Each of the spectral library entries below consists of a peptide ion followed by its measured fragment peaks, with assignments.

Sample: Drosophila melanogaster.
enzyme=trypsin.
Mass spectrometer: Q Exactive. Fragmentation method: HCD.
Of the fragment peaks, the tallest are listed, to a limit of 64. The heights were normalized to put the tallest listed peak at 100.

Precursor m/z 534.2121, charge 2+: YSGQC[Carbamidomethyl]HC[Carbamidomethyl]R
```
101.071 = 11 "imm. Q"
110.072 = 20 "imm. H"
112.088 = 8 "imm. R-NH3"
115.087 = 8
116.071 = 7
119.049 = 9
129.102 = 63
130.086 = 22
133.043 = 15 "imm. C(cam)"
136.076 = 100 "imm. Y"
145.061 = 6
147.113 = 49
158.093 = 19 "y1-NH3"
161.092 = 6
175.119 = 79 "y1"
178.086 = 7
187.072 = 9
189.087 = 11
197.129 = 8
199.145 = 6
201.122 = 7
203.061 = 6
216.135 = 14
223.108 = 14 "a2"
223.145 = 17
226.120 = 7
234.145 = 69
240.135 = 6
241.155 = 69
246.127 = 6
246.181 = 5
251.102 = 6 "b2"
258.109 = 7
284.161 = 12
284.197 = 10
288.119 = 8
298.097 = 9
303.762 = 19
305.181 = 7
318.123 = 24 "y2-NH3"
320.120 = 6
329.255 = 14
335.150 = 25 "y2"
347.227 = 17
357.249 = 22
363.181 = 13
372.142 = 9 "y5-NH3^2+"
389.203 = 5
417.244 = 5
432.248 = 7
434.244 = 8
443.278 = 7
467.228 = 7
469.208 = 7
470.223 = 7
472.208 = 19 "y3"
491.270 = 7
516.293 = 7
517.275 = 15
632.240 = 19 "y4"
676.274 = 6
817.319 = 17 "y6"
904.354 = 16 "y7"
905.344 = 7
```
Est. probability: 99%

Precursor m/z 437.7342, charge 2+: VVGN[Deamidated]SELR
```
100.077 = 3
107.050 = 17
112.088 = 4 "imm. R-NH3"
118.065 = 12
119.050 = 14
120.081 = 26
128.071 = 3
129.102 = 35
130.086 = 19
133.043 = 9
134.060 = 20
135.044 = 7
136.076 = 100
141.102 = 7
143.082 = 3
147.044 = 4
147.113 = 22
152.071 = 26
156.114 = 3
158.093 = 9 "y1-NH3"
159.076 = 4
162.055 = 6
168.066 = 3
171.077 = 5
171.149 = 61 "a2"
175.120 = 24 "y1"
185.092 = 6
186.124 = 9
187.107 = 5
199.144 = 7 "b2"
203.102 = 5
204.135 = 38
217.083 = 6
220.133 = 4
228.982 = 5
233.165 = 4
234.091 = 6
244.073 = 4
249.160 = 10
262.085 = 5
265.156 = 8
271.177 = 9 "y2-NH3"
287.172 = 5
288.203 = 27 "y2"
303.754 = 3
304.128 = 5
305.183 = 31
345.122 = 7
345.168 = 3
371.120 = 5
406.229 = 16
440.209 = 4 "b5-H2O"
458.225 = 5 "b5"
460.240 = 3
487.251 = 4 "y4-NH3"
504.277 = 36 "y4"
533.297 = 3
535.219 = 4
566.263 = 9
619.304 = 4 "y5"
634.288 = 15
659.303 = 6 "y6-NH3"
676.327 = 44 "y6"
775.397 = 5 "y7"
```
Est. probability: 99%

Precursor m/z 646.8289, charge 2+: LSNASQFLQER
```
101.071 = 13 "imm. Q"
105.066 = 27
115.050 = 12
120.081 = 16 "imm. F"
129.102 = 64
130.087 = 12
131.119 = 11
133.043 = 14
136.076 = 47
147.113 = 17
157.061 = 29
157.097 = 14
158.092 = 29 "y1-NH3"
169.133 = 100
172.087 = 13
173.128 = 24 "a2"
174.160 = 14
175.119 = 53 "y1"
175.144 = 12
185.055 = 13
185.092 = 17
185.164 = 11
197.128 = 74
199.050 = 22
201.124 = 11 "b2"
202.082 = 53
204.135 = 14
216.098 = 12
226.119 = 12
228.097 = 18
239.103 = 12
244.092 = 15
248.070 = 13
254.150 = 23
259.104 = 69
273.119 = 15 "internal SNA"
303.774 = 19
309.156 = 12
315.165 = 15 "b3"
325.114 = 12
327.166 = 20
338.171 = 16 "y5-NH3^2+"
341.147 = 14
348.188 = 15
415.192 = 14 "y3-NH3"
432.222 = 20 "y3"
435.225 = 47
440.212 = 18
447.257 = 35
528.272 = 17 "y4-NH3"
545.299 = 23 "y4"
546.288 = 88
629.316 = 18
659.370 = 15
673.351 = 12
674.342 = 15
692.368 = 46 "y5"
803.401 = 12 "y6-NH3"
806.371 = 21
820.436 = 21 "y6"
907.462 = 54 "y7"
978.491 = 26 "y8"
1092.548 = 16 "y9"
1179.577 = 12 "y10"
```
Est. probability: 90%

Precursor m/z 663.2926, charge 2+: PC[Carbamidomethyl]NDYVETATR
```
102.055 = 8 "imm. E"
115.087 = 53
116.016 = 8
120.081 = 30
129.102 = 47
130.087 = 17
131.118 = 21
133.043 = 23 "imm. C(cam)"
136.076 = 55 "imm. Y"
147.113 = 70
158.093 = 12 "y1-NH3"
167.081 = 8
171.058 = 8
171.113 = 17
173.092 = 7
175.119 = 44 "y1"
201.123 = 8
207.112 = 12
218.150 = 30
225.123 = 18
230.096 = 57 "a2"
242.150 = 100
249.123 = 17
258.055 = 8
258.090 = 39 "b2"
258.143 = 19
259.138 = 15 "y2-NH3"
262.150 = 8
275.079 = 14
276.159 = 20
277.117 = 23
300.155 = 38
328.150 = 8
334.139 = 20
347.205 = 11 "y3"
365.218 = 31
371.194 = 8
373.079 = 7
387.165 = 11
389.218 = 23
390.107 = 33 "internal C[Carbamidomethyl]ND"
393.139 = 14 "internal NDY"
405.174 = 29
419.230 = 8
423.223 = 98
447.221 = 9
448.250 = 40 "y4"
487.158 = 15 "b4"
490.267 = 8
508.151 = 10
518.261 = 11
533.270 = 17
534.255 = 20
551.282 = 30
577.293 = 42 "y5"
578.288 = 10
646.356 = 10
676.363 = 44 "y6"
839.424 = 61 "y7"
954.451 = 27 "y8"
1051.474 = 10 "y9-NH3"
1068.493 = 45 "y9"
1211.505 = 10 "y10-NH3"
1228.530 = 30 "y10"
```
Est. probability: 99%